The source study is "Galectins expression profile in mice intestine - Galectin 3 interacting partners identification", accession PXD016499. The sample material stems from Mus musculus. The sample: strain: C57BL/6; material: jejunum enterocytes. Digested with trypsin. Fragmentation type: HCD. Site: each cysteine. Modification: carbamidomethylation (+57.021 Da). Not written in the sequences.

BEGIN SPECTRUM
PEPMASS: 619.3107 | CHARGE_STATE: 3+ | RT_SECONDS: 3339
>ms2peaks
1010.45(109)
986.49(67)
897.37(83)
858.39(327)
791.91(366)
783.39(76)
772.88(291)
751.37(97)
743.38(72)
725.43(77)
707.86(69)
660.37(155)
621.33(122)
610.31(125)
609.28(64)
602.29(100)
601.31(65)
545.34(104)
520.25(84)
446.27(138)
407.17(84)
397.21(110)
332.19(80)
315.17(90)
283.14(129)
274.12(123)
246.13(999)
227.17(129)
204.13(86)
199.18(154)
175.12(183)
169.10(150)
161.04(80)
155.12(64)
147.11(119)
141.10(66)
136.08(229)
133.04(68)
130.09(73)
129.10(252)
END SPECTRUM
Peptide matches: unknown
Precursor neutral mass: 1854.910 Da